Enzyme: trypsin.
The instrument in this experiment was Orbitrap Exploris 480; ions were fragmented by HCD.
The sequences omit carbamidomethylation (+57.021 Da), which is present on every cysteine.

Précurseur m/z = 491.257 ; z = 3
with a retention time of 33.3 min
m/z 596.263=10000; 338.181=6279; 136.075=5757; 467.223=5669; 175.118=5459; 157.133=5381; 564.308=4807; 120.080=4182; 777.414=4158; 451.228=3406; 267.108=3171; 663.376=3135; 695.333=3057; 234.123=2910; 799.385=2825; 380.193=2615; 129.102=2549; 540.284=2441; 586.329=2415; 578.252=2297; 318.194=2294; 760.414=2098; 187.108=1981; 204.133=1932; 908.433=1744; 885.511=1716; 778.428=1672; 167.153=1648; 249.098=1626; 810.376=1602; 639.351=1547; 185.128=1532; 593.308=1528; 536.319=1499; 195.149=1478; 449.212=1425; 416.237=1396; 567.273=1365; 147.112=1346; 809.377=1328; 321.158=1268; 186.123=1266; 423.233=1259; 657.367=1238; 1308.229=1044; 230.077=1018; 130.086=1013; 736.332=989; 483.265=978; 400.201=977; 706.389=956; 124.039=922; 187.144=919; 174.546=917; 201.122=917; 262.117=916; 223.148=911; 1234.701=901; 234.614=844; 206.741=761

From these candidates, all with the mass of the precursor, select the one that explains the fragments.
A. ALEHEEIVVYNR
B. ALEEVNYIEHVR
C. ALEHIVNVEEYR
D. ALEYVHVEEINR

(C)
A count of matched b and y ions gives 3 for A, 3 for B, 12 for C and 2 for D.

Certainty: very strong, 99%
Fragment matches:
imm(Y) 136.075
a2 157.133
y1 175.118
b2 185.128
internal EH-H2O 249.098
internal EH 267.108
y2-NH3 321.158
y2 338.181
internal LEH 380.193
a4 423.233
y3-H2O 449.212
b4 451.228
y3 467.223
a5 536.319
b5 564.308
y4-H2O 578.252
y4 596.263
b6 663.376
y5 695.333
b7 777.414
y6 809.377
y7 908.433